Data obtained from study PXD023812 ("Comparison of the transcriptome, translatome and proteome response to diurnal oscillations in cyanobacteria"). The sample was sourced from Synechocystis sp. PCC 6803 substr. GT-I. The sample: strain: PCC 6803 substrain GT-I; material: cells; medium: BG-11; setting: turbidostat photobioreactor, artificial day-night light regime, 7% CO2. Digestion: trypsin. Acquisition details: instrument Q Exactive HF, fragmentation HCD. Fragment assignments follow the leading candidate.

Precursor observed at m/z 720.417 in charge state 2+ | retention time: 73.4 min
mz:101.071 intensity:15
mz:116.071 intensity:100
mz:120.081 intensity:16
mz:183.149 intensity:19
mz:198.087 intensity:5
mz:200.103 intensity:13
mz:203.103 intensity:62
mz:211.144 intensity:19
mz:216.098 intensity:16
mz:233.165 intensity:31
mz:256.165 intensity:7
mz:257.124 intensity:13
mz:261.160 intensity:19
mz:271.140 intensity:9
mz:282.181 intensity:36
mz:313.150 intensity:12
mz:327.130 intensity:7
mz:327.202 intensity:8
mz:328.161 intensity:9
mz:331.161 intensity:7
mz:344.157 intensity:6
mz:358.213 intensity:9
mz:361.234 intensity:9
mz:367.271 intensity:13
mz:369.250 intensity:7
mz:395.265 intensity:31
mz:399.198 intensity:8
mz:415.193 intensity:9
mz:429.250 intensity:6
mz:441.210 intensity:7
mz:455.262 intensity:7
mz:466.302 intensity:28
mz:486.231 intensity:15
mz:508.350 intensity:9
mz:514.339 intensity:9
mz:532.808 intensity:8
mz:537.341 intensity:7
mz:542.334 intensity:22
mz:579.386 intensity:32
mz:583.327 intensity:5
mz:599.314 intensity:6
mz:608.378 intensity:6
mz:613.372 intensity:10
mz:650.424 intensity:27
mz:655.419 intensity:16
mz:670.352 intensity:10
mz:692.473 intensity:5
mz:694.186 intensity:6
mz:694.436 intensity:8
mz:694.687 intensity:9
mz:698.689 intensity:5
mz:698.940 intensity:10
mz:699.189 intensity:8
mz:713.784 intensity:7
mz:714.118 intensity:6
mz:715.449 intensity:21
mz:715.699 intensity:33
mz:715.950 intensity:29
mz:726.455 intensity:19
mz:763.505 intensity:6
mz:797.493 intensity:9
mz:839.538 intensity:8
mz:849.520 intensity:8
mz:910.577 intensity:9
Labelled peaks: y1 +P at 116.071, y2 +S at 203.103, y3 +Q at 331.161, b2 +LF at 261.160, b3 +P at 358.213, b5 +LA at 542.334, b6 +I at 655.419, b7 +A at 726.455, b8 +L at 839.538, b9 +A at 910.577, y3-H2O at 313.150, y4-H2O at 441.210, a2 at 233.165, a5 at 514.339, internal AIA at 256.165, internal AAQ at 271.140, internal PLA at 282.181, internal ALAA at 327.202, internal AQQ at 328.161, internal QQS at 344.157, internal LAIA at 369.250, internal PLAI at 395.265, internal AAQQ at 399.198, internal AQQS at 415.193, internal FPLA at 429.250, internal PLAIA at 466.302, internal PLAIAL at 579.386, Q immonium at 101.071, F immonium at 120.081
Shortlist:
1) LFPLAIALAAQQSP, 99%
Calculated monoisotopic mass: 1438.8184 Da; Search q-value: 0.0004; Protein: Phosphoribosylglycinamide formyltransferase (purN, Q55172); Location: 204-217; Residues whose order the peaks leave open: L1-F2, L4-A5, A10-Q11